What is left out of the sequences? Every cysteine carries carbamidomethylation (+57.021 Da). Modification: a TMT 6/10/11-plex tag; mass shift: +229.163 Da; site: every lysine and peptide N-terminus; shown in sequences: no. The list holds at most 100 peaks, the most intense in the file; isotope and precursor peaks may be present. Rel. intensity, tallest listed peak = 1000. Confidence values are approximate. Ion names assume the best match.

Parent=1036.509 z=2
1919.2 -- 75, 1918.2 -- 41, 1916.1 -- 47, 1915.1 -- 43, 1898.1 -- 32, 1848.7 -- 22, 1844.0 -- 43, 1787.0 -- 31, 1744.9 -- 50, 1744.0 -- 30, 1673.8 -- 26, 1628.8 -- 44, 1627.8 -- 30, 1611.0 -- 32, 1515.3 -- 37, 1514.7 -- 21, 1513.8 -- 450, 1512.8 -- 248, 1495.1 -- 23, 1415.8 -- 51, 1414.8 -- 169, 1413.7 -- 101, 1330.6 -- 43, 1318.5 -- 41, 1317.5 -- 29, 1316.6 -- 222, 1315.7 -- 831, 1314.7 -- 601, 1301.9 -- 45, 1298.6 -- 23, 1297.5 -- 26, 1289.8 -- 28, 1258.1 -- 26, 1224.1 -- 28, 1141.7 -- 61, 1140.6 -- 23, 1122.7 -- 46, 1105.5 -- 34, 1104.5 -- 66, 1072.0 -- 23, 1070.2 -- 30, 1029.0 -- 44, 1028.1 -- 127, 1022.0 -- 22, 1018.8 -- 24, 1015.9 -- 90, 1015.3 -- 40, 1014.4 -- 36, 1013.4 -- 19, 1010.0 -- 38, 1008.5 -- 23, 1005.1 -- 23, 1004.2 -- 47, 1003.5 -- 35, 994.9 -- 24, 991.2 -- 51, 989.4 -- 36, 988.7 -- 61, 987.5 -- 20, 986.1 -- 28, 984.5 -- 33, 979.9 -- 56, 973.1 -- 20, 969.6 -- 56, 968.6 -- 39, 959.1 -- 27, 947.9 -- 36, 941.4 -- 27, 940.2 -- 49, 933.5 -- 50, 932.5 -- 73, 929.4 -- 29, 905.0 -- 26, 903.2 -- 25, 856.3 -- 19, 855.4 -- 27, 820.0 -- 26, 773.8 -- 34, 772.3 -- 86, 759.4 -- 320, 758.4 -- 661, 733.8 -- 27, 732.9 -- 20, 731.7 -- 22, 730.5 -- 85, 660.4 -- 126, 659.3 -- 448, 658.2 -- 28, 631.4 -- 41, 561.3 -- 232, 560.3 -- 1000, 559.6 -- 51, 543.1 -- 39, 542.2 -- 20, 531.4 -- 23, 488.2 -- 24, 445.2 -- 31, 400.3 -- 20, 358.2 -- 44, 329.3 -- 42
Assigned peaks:
329.3 → y3
358.2 → b2
400.3 → y4
445.2 → b3
560.3 → y5 or b4
631.4 → a5
659.3 → b5
660.4 → b5 isotope
730.5 → a6
758.4 → b6
759.4 → b6 isotope
772.3 → y7
855.4 → b7
932.5 → y8
933.5 → y8 isotope
968.6 → b8
1003.5 → y9
1104.5 → y10
1105.5 → y10 isotope
1122.7 → b10-H2O
1140.6 → b10
1314.7 → y12
1413.7 → y13
1512.8 → y14 or b13
1627.8 → y15
1744.0 → b15
Interpretation: GASDVVPLTACPDCAPGR - 99%
Cleavages seen: 11 of 17 | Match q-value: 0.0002 | Protein's organism: Paratrimastix pyriformis | Order taken from the database: G1-A2, D4-V5, P12-C14, P16-R18

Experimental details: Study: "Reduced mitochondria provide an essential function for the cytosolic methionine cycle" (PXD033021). This one is from Paratrimastix pyriformis. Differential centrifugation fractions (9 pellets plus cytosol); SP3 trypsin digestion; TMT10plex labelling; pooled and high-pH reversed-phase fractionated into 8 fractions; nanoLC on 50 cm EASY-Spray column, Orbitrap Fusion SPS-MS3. Recorded for this sample: material: cells; tmt channels: differential centrifugation subcellular fractions (LOPIT). The protease used was trypsin. Fragment spectra were generated by CID and measured on Orbitrap Fusion. Fragments were measured at unit resolution, so match them within 0.5 m/z.